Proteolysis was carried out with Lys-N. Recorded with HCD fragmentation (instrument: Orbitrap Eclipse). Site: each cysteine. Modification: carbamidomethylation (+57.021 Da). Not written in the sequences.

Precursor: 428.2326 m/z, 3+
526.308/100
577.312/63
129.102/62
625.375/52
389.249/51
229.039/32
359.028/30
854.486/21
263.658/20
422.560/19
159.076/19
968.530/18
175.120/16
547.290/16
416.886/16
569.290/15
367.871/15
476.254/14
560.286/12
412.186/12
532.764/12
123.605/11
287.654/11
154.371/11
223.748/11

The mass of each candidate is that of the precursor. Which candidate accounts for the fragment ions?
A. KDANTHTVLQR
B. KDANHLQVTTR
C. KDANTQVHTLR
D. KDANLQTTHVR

C; KDANTQVHTLR. Tally of matched b and y ions: 3 for A, 3 for B, 7 for C and 3 for D.

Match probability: 99%
Assignments: [(175.12, "y1"), (263.66, "y4²⁺"), (389.25, "y3"), (412.19, "b4-NH3"), (422.56, "precursor-NH3³⁺"), (476.25, "y8-NH3²⁺"), (526.31, "y4"), (569.29, "y10-NH3²⁺"), (625.38, "y5"), (854.49, "y7"), (968.53, "y8")]